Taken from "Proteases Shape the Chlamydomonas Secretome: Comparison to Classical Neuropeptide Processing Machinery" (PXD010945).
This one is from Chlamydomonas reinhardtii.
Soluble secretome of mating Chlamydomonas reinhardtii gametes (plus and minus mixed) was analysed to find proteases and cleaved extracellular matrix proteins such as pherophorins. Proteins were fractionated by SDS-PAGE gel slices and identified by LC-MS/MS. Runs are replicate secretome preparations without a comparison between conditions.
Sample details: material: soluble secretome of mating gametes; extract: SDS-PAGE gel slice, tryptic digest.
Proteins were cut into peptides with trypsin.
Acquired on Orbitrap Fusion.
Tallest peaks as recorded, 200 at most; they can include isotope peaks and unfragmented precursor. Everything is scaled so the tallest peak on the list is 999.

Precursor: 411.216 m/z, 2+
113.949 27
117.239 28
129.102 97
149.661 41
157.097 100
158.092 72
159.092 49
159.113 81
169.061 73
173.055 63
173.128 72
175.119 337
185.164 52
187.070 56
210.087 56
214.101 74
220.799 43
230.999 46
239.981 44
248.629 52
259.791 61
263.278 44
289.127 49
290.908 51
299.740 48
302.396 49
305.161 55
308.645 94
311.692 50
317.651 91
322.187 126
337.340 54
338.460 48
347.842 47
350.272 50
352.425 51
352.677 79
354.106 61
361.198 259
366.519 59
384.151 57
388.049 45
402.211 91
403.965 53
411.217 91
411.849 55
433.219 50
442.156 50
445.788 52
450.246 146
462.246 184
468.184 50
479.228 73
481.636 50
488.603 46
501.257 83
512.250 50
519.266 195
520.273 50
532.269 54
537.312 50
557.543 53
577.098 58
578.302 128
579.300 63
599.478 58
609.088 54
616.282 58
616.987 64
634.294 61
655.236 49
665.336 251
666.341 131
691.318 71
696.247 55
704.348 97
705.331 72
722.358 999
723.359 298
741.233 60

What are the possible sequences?
1. VGSQQFR | 0.99

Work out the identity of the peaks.
a2+ (129.102) | b2+ (157.097) | y1-NH3+ (158.092) | y1+ (175.119) | y2-NH3+ (305.161) | y2+ (322.187) | y6-H2O++ (352.677) | parent-H2O++ (402.211) | parent++ (411.217) | y3-NH3+ (433.219) | y3+ (450.246) | y4+ (578.302) | y4+ iso1 (579.300) | y5+ (665.336) | y5+ iso1 (666.341) | y6-H2O+ (704.348) | y6-NH3+ (705.331) | y6+ (722.358) | y6+ iso1 (723.359)

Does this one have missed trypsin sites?
Zero missed sites.